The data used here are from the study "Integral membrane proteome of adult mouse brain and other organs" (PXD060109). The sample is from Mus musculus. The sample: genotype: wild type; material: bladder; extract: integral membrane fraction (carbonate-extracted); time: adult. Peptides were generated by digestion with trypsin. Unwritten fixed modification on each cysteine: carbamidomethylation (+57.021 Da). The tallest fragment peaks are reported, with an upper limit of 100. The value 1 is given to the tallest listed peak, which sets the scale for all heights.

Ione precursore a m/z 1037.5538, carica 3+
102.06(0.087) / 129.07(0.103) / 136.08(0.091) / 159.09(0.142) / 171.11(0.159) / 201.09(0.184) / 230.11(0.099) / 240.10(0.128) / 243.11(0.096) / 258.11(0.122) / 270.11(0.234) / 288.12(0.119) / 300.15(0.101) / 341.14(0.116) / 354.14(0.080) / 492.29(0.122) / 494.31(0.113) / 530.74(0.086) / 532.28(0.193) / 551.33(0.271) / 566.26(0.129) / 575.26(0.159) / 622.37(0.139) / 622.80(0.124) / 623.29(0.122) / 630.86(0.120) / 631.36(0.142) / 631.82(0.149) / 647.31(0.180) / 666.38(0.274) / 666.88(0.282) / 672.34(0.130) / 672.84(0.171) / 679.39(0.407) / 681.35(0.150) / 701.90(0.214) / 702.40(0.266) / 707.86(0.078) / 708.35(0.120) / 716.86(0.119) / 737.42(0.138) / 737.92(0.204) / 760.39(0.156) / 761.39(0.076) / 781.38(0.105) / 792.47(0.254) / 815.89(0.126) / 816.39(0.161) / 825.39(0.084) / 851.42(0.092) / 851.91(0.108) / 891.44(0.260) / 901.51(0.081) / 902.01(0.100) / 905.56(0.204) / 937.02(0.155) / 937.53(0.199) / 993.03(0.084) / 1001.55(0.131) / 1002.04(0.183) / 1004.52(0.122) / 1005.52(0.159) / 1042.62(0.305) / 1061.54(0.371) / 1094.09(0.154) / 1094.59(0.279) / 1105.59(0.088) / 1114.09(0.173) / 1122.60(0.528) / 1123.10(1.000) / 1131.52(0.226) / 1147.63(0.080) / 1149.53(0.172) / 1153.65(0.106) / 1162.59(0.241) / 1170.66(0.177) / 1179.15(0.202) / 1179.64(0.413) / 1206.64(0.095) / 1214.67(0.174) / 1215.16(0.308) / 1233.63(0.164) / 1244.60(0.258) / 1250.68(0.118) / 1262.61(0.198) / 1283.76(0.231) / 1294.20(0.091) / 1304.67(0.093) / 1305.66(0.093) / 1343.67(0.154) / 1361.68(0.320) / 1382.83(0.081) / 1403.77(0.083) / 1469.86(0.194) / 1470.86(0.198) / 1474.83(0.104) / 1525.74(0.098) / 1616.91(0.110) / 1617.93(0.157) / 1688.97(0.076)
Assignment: WLVVNVAHDLLAAALYGAATGIMIDQTQR
Estimated confidence: 0.99
Modifications: none; Calculated mass: 3109.6383 Da; Matched intensity: 28%; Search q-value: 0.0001; Protein's organism: Mus musculus; Stretches of unproven order: W1-L10, L15-Y16, Q26-R29
Peak identities: 136.08 -> imm. Y, 159.09 -> imm. W, 230.11 -> int. ATG, 532.28 -> y4+, 630.86 -> b11++, 631.36 -> b11++ isotope, 647.31 -> y5+, 666.38 -> b12++, 666.88 -> b12++ isotope, 672.34 -> y13-H2O++, 672.84 -> y13-NH3++, 681.35 -> y13++, 701.90 -> b13++, 702.40 -> b13++ isotope, 737.42 -> b14++, 737.92 -> b14++ isotope, 760.39 -> y6+, 891.44 -> y7+, 901.51 -> b8-H2O+, 1004.52 -> y8+, 1061.54 -> y9+, 1147.63 -> b10+, 1162.59 -> y10+, 1233.63 -> y11+, 1304.67 -> y12+, 1343.67 -> y13-H2O+, 1361.68 -> y13+